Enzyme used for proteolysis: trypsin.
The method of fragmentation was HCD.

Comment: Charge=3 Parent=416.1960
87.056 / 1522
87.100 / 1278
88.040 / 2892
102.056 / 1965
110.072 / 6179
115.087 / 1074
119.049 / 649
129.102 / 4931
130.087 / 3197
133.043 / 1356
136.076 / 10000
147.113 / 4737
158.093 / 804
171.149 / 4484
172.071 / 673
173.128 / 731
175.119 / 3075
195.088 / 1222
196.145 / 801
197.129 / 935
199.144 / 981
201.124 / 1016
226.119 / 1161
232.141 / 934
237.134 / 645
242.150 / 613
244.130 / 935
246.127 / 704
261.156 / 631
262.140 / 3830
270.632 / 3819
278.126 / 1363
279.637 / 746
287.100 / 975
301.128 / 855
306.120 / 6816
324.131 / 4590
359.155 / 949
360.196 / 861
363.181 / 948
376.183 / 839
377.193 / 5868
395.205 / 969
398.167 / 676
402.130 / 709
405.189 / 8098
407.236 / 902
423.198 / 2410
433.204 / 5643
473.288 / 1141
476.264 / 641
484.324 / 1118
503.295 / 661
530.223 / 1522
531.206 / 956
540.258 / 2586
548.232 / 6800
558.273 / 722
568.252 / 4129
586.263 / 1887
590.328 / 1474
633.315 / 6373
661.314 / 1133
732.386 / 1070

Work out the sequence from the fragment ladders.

The precursor has m/z 416.1960 and charge 3+, which gives a neutral mass of 1245.566 Da.

The y ions, taken from the C-terminus, build up from water plus a proton (19.018):
y1 147.113: +128.095 = K
y2 262.140: +115.027 = D
y3 376.183: +114.043 = N
y4 433.204: +57.021 = G
y5 548.232: +115.028 = D
y6 661.314: +113.082 = L/I
From the last y ion up to MH+: 585.26 = residues left unassigned

b ladder (N-terminus first), start = proton (1.007):
b? 324.131: +323.124 = a gap that could be H + W
b? 423.198: +99.067 = V
b? 586.263: +163.065 = Y

The steps fix (323.124 Da)VYLDGNDK, where a mass stands for residues that they leave open. Read L as L or I.

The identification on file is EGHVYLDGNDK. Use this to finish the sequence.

EGH weighs 323.123, for the gap of 323.124.
The peptide's calculated mass is 1245.563 Da.

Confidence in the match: 0.99
Interpreted peaks: 147.113 (y1), 262.140 (y2), 376.183 (y3), 433.204 (y4), 548.232 (y5), 661.314 (y6), 324.131 (b3), 423.198 (b4), 586.263 (b5), 129.102 (y1-H2O), 130.087 (y1-NH3), 244.130 (y2-H2O), 359.155 (y3-NH3), 530.223 (y5-H2O), 531.206 (y5-NH3), 306.120 (b3-H2O), 405.189 (b4-H2O), 568.252 (b5-H2O), 102.056 (a1), 395.205 (a4), 172.071 (internal GN), 195.088 (internal GH), 237.134 (internal HV), 287.100 (internal DGN), 87.056 (imm(N)), 88.040 (imm(D)), 110.072 (imm(H)), 136.076 (imm(Y))